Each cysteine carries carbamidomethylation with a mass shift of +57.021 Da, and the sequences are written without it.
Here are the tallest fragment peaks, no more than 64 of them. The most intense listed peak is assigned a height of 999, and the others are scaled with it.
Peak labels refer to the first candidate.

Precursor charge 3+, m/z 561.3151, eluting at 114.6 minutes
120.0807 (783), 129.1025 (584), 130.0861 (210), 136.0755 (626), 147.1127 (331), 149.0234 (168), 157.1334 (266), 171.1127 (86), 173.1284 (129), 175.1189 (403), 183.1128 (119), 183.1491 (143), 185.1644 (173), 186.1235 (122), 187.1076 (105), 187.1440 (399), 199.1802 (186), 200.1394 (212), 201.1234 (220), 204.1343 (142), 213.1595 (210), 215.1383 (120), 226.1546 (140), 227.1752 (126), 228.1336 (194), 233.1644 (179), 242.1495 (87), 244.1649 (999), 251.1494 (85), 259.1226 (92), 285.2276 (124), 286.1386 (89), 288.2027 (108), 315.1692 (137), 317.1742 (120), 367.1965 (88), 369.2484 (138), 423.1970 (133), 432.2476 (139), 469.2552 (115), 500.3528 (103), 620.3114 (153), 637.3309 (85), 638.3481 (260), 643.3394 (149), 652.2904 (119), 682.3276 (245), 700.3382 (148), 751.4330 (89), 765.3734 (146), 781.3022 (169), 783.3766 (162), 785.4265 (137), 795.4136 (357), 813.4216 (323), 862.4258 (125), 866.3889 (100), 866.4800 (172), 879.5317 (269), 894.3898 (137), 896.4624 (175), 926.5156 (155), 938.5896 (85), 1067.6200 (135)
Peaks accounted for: 147.11 -> y1+; 244.16 -> y2+; 643.34 -> y6+; 469.26 -> b4+; 700.34 -> b7+; 813.42 -> b8+; 926.52 -> b9+; 129.10 -> y1-H2O+; 130.09 -> y1-NH3+; 226.15 -> y2-H2O+; 682.33 -> b7-H2O+; 795.41 -> b8-H2O+; 785.43 -> a8+; 286.14 -> internal VAD; 120.08 -> Imm-F
Top candidate: AFLHSGSLILNVADPK, probable, 90%
Formula: C77H124N20O22
Calculated monoisotopic mass: 1680.9199 Da
Precursor error: +2.1 ppm
Intensity explained: 37%
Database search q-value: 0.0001
From protein: Prohibitin (G4VS58)
Location: 262-277
Precursor neutral mass: 1680.923 Da
Residues the ladder does not order: A1-H4, S5-S7, N11-D14

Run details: Taxon: Schistosoma mansoni. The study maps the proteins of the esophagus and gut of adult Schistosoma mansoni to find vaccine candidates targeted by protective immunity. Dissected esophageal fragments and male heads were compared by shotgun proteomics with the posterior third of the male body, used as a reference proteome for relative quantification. Conditions of this sample: material: male head; time: adult, 45 days after mouse infection; sex: male. Cleavage enzyme: trypsin.